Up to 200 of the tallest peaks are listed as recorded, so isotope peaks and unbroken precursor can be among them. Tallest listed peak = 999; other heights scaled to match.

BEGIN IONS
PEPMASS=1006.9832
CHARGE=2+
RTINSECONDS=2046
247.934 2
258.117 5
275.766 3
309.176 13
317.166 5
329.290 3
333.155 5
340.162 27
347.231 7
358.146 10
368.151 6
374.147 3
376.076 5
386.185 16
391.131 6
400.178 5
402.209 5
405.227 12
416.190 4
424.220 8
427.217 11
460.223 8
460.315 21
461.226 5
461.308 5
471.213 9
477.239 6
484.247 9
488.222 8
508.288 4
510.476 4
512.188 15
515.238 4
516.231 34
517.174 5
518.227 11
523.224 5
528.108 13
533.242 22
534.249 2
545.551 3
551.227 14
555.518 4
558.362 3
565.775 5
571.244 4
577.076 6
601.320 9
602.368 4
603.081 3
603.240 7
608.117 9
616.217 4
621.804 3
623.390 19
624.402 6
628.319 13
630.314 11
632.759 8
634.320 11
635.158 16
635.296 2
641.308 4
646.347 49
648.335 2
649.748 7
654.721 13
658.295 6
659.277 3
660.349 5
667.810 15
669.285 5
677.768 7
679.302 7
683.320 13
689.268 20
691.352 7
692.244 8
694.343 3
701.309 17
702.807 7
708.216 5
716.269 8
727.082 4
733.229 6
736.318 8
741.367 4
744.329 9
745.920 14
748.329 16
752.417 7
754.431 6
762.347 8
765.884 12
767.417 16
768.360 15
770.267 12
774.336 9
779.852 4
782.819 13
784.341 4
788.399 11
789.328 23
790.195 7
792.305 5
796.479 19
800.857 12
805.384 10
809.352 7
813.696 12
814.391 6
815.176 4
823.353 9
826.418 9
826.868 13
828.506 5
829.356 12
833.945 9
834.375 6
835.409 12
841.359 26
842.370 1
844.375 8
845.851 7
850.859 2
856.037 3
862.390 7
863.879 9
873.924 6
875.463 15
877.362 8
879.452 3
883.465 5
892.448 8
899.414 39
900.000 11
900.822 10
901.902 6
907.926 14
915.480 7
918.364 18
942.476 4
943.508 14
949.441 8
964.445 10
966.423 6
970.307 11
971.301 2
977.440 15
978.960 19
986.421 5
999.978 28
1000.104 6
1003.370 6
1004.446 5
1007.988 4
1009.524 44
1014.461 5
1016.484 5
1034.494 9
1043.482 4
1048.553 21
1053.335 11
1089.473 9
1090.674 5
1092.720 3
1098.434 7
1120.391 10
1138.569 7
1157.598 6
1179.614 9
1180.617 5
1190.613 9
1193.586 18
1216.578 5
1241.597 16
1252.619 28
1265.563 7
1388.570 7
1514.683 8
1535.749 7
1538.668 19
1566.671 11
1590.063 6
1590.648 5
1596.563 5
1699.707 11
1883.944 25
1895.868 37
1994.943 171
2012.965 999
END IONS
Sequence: QAWFIDNEEQEYIKTV
How sure: 0.90
PTMs: none; Monoisotopic mass: 2011.9527 Da; Bonds covered: 11 of 15; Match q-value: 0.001; Precursor neutral mass: 2011.952 Da; Termini: one end was not made by the enzyme; Stretches of unproven order: Q1-W3, E9-Q10, K14-T15
Fragment assignments: 347.231: y3, 460.315: y4, 623.390: y5, 752.417: y6, 1009.524: y8, 1138.569: y9, 1252.619: y10, 814.391: y13²⁺, 386.185: b3, 533.242: b4, 646.347: b5, 1004.446: b8, 1895.868: b15, 805.384: y13-H2O²⁺, 515.238: b4-H2O, 516.231: b4-NH3, 628.319: b5-H2O, 744.329: b6-NH3, 2012.965: parent, 534.249: b4+i

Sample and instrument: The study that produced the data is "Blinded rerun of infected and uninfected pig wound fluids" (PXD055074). The sample originates from Sus scrofa domesticus. Recorded for this sample: material: wound fluid from dressing; time: 24 hours post infection (day 1); extract: endogenous peptides (30 kDa filtrate). Digestion of the proteins employed trypsin. The measurements were made on timsTOF HT.